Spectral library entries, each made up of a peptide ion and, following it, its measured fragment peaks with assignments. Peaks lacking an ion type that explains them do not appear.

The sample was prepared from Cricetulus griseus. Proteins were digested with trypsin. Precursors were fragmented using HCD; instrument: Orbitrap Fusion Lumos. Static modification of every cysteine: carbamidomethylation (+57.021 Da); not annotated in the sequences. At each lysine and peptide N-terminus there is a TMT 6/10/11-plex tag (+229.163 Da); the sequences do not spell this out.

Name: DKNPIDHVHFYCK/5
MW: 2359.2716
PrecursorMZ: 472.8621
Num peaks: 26
120.08 19 imm F
136.08 20 imm Y
209.14 5 internal HV-28
230.17 23 tag ion
237.13 6 internal HV
253.09 18 internal DH
257.14 5 internal HF-28
285.13 4 internal HF
345.20 5 b1
351.73 17 b2^2
352.16 10 internal DHV
376.28 29 y1
408.75 100 b3^2
426.91 5 b7^3
489.22 3 internal DHVH
492.25 6 y5^2
513.82 4 b5^2
536.31 38 y2
571.33 47 b6^2
630.86 5 b7-18^2
639.86 30 b7^2
689.40 9 b8^2
699.37 23 y3
846.44 18 y4
983.50 13 y5
1141.66 3 b6
Estimated probability: 99%

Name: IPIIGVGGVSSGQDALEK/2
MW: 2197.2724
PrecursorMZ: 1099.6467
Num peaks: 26
183.15 15 internal PI-28
211.14 13 internal PI
230.17 100 tag ion
315.26 35 a1
343.25 37 b1
376.28 21 y1
381.25 4 internal PIIG
440.31 6 b2
505.32 8 y2
525.40 6 a3
553.39 10 b3
618.40 5 y3
638.48 3 a4
666.47 4 b4
689.44 16 y4
723.50 5 b5
804.46 4 y5
822.56 3 b6
989.54 3 y7
990.55 4 y7 iso1
1076.57 4 y8
1163.61 6 y9
1164.61 7 y9 iso1
1376.72 5 y12
1377.72 7 y12 iso1
1532.80 3 y14
Estimated probability: 99%

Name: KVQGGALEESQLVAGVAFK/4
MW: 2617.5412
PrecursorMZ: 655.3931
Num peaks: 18
216.10 9 internal SQ
230.17 43 tag ion
376.28 61 y1
500.32 40 b6^2
523.35 57 y2
556.86 64 b7^2
594.38 60 y3
621.39 100 b8^2
685.91 94 b9^2
693.45 12 y4
720.42 42 b10-18^2
729.42 42 b10^2
750.47 41 y5
784.45 41 b11-18^2
793.45 87 b11^2
821.51 33 y6
849.99 17 b12^2
903.55 47 y7-17
Estimated probability: 99%